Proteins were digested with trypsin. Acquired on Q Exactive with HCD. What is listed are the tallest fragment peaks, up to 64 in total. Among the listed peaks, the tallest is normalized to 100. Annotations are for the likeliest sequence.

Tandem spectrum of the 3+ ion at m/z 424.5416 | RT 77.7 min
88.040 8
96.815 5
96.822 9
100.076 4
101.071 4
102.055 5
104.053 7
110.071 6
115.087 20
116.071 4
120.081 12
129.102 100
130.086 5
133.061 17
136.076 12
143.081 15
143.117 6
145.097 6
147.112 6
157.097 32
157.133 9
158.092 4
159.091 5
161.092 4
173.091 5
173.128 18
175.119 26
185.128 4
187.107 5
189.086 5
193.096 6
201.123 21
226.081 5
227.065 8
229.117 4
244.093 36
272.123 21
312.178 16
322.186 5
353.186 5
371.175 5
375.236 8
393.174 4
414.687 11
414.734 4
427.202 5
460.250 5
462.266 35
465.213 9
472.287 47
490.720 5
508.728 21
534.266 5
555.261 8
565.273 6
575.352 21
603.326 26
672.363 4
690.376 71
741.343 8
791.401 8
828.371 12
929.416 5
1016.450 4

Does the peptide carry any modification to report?
Nope.

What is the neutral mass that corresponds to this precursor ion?
Multiplying (m/z − 1.00728) by 3 gives a neutral mass of 1270.603 Da.

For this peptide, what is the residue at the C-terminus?
Arginine, R.

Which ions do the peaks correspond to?
175.119 y1, 312.178 y2, 427.202 y3, 555.261 y4, 741.343 y5, 371.175 y5²⁺, 828.371 y6, 414.687 y6²⁺, 929.416 y7, 465.213 y7²⁺, 1016.450 y8, 508.728 y8²⁺, 565.273 y9²⁺, 143.081 b2, 158.092 y1-NH3, 115.087 a2, 88.040 imm D, 101.071 imm Q, 110.071 imm H, 159.091 imm W

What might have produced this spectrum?
AAISTSWQDHR - near certain

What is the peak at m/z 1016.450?
m/z 1016.450 is y8: the last 8 residues (STSWQDHR), charge 1+.

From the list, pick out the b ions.
b2.